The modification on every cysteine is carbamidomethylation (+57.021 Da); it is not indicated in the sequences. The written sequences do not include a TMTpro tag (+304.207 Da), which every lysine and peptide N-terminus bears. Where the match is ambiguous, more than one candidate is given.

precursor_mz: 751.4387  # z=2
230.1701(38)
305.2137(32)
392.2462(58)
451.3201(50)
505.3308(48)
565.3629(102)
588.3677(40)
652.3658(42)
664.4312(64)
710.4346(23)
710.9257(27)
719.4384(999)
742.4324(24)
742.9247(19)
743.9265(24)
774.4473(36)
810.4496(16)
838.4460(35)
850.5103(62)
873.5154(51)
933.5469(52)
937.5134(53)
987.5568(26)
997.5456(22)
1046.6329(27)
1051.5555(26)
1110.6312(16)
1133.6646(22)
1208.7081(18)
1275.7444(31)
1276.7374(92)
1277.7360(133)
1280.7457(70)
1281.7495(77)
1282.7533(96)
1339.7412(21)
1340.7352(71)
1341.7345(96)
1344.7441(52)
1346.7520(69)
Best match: SLM[Oxidation]WVNK
P(correct): 0.99
Molecular formula: C56[13C]14H114N12[15N]4O17S
Calculated mass: 1500.8620 Da
Precursor mass error: +0.6 ppm
Intensity explained: 66%
Bonds covered: 6 of 6
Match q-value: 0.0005
Residues the ladder does not order: none
Peak annotations: 719.4384 -> prec-CH4SO^2+ | 565.3629 -> y2 | 664.4312 -> y3 | 850.5103 -> y4 | 392.2462 -> b1 | 937.5134 -> b5 | 933.5469 -> y5-CH4SO | 873.5154 -> b5-CH4SO | 451.3201 -> y1 | 505.3308 -> b2 | 652.3658 -> b3 | 588.3677 -> b3-CH4SO | 774.4473 -> b4-CH4SO | 838.4460 -> b4 | 305.2137 -> intact tag | 1046.6329 -> y6-CH4SO | 1051.5555 -> b6 | 987.5568 -> b6-CH4SO | 742.4324 -> prec-H2O^2+ | 997.5456 -> y5 | 742.9247 -> prec-NH3^2+ | 1110.6312 -> y6 | 810.4496 -> a4

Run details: Taxon: Mus musculus. Experimental condition: extract: streptavidin-enriched biotinylated proteins; fraction: fraction 10. The digestion used trypsin. How were the ions fragmented? By HCD.